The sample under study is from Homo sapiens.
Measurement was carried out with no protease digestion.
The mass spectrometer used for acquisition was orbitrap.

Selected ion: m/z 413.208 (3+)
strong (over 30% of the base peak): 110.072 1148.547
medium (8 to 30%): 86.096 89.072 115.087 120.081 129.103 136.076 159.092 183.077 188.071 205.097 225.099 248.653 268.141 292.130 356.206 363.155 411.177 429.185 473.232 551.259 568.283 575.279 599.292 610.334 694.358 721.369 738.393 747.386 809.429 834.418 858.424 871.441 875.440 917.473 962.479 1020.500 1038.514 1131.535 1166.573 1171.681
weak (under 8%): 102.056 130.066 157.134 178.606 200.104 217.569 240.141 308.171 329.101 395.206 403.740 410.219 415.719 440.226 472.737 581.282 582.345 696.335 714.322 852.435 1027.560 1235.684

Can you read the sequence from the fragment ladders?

The 3+ precursor ion, m/z 413.208, has neutral mass 1236.602 Da.

y ions, from the C-terminus, starting at water plus a proton (19.018):
y1 205.097: +186.079 = W
y2 292.130: +87.033 = S
y3 429.185: +137.055 = H
y5 599.292: +170.107 = a gap that could be A + V, or G + L/I
y6 714.322: +115.030 = D
y(n) 1038.514: +324.192 = a gap, not read here
y(n) 1166.573: +128.059 = Q
From the last y ion to the intact peptide (MH+): 71.04 = A

Stepping through the b ions from the N-terminus, beginning from a proton (1.007):
b2 200.104: +199.097 = a gap that could be A + Q
b3 356.206: +156.102 = R
b(n) 809.429: +453.223 = a gap, not read here
Delta mass, final b ion to full peptide (MH+ minus water): 410.17 = a gap, not read here

From b 356.206, y 714.322 and the neutral mass: 168.09 = a gap that could be A + P

So far the sequence reads AQR{168.09}D{170.107}HSW, with masses in place of the unread parts.

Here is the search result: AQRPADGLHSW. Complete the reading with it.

168.09 Da is PA, whose residues add up to 168.090.
170.107 Da is GL, whose residues add up to 170.106.
Peptide mass: 1236.600 Da (calculated).

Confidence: high
Matched peaks: 86.096 -> Imm-L/I; 110.072 -> Imm-H; 159.092 -> Imm-W; 178.606 -> b3^2; 183.077 -> b2-NH3; 200.104 -> b2; 205.097 -> y1; 225.099 -> internal-HS; 292.130 -> y2; 308.171 -> internal-GLH; 356.206 -> b3; 395.206 -> internal-GLHS; 411.177 -> y3-H2O; 429.185 -> y3; 440.226 -> internal-RPAD; 575.279 -> y10-NH3^2; 581.282 -> y5-H2O; 599.292 -> y5; 714.322 -> y6; 809.429 -> b8; 1020.500 -> y9-H2O; 1038.514 -> y9; 1166.573 -> y10